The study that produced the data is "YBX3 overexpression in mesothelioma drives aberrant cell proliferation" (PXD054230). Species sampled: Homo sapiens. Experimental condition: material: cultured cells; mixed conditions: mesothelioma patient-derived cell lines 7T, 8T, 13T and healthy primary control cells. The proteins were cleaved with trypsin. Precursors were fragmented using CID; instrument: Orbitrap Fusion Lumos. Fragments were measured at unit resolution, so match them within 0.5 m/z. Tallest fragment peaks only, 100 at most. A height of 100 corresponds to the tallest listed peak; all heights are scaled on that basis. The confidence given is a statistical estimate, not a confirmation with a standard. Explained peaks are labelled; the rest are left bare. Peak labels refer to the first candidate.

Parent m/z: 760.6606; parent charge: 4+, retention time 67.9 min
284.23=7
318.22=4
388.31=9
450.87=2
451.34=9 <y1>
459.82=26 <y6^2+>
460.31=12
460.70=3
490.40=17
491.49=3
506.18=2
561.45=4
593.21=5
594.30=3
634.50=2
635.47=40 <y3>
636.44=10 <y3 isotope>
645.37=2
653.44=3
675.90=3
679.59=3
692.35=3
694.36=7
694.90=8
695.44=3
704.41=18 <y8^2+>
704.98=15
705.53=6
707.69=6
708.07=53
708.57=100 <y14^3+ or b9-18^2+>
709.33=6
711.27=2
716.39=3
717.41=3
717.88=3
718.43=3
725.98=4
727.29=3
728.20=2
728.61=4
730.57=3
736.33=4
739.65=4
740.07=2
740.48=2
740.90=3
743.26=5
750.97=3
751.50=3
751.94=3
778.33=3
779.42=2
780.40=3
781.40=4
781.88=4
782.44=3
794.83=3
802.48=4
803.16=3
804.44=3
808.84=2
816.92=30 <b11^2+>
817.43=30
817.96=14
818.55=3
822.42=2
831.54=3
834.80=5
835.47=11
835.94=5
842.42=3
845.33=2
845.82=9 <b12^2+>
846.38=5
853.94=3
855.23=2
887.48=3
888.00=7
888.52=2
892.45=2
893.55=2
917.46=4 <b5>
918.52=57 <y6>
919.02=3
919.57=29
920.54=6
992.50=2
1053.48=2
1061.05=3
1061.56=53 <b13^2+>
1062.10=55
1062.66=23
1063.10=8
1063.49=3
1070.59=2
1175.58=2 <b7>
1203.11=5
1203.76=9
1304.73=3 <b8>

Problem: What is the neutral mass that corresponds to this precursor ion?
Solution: Mass (neutral) 3038.613 Da, computed as (m/z − 1.00728) × 4.

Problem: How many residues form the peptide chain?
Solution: It contains 19 residues.

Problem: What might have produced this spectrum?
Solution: (+304.21)-ILEQEEEEEQAGK(+304.21)PGEPSK(+304.21) [very high, 99%]

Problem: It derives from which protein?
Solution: Serrate RNA effector molecule homolog (SRRT, Q9BXP5), residues 267 to 285.

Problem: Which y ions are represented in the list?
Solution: y1, y3, y6 and y8.

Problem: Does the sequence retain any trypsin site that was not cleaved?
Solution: Zero missed sites.

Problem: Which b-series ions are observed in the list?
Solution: b5, b7, b8, b11, b12 and b13.